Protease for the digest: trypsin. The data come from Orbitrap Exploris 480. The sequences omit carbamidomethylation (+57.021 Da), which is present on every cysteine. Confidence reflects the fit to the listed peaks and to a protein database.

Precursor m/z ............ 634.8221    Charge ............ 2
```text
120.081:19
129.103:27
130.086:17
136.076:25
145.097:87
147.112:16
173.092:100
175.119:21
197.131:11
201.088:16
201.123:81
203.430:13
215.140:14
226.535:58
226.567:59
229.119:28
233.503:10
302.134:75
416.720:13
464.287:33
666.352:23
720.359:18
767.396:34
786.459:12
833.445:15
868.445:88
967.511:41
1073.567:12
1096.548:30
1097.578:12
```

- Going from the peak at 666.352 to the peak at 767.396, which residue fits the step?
  Delta = 101.044; match: threonine (T) (residue mass 101.048).

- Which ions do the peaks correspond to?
  120.081 -> immonium F | 129.103 -> y1-H2O | 130.086 -> y1-NH3 | 145.097 -> a2 | 147.112 -> y1 | 173.092 -> b2 | 201.088 -> internal AE | 201.123 -> internal VT | 229.119 -> internal EV | 302.134 -> b3 | 464.287 -> y4 | 666.352 -> y6 | 767.396 -> y7 | 868.445 -> y8 | 967.511 -> y9 | 1096.548 -> y10

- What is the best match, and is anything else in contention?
  1. TAEVTTSDFGLK - 0.99

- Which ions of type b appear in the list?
  b2 and b3.